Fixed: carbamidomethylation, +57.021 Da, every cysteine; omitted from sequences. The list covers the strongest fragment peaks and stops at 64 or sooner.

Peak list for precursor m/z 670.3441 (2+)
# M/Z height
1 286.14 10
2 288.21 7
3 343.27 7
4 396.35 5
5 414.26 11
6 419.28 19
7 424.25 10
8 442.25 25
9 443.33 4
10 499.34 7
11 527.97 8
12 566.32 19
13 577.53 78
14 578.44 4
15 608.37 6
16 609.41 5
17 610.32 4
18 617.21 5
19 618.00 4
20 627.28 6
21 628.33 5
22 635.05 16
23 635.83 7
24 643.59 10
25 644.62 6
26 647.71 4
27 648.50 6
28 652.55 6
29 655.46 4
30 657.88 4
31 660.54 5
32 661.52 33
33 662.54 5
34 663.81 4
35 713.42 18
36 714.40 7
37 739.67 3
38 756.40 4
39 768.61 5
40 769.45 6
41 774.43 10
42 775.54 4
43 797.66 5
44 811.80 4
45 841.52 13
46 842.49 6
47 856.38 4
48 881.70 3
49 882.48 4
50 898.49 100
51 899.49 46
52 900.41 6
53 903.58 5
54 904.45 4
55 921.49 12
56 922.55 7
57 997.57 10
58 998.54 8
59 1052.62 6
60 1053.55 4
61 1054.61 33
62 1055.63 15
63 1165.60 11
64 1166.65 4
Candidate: GEVGVGQFFMLR, secure
Modifications: none | Elemental formula: C61H94N16O16S | Calculated monoisotopic mass: 1338.6754 Da | Cleavages seen: 10 of 11 | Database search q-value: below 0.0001
Explained peaks:
y2	288.21
y3	419.28
y4	566.32
y5	713.42
y6	841.52
y7	898.49
y8	997.57
y9	1054.61
y10^2	577.53
b3	286.14
b4	343.27
b5	442.25
b7	627.28
b8	774.43
b9	921.49
b10	1052.62
b11	1165.60
b5-H2O	424.25
b8-H2O	756.40
a5	414.26
parent-H2O^2	661.52
b5 iso1	443.33
y5 iso1	714.40
b8 iso1	775.54
y6 iso1	842.49
y7 iso1	899.49
b9 iso1	922.55
y8 iso1	998.54
b10 iso1	1053.55
y9 iso1	1055.63
b11 iso1	1166.65

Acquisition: The material is from Eubacterium limosum. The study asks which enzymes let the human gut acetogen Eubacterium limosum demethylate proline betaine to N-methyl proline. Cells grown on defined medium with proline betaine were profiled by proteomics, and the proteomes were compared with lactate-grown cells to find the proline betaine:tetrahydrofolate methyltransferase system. The sample: strain: ATCC 8486; material: cells; medium: defined medium with 50 mM proline betaine; treatment: growth substrate proline betaine. Proteolysis was carried out with trypsin. MS/MS acquired on Orbitrap Fusion. Low-resolution MS/MS; allow 0.5 m/z on fragment masses.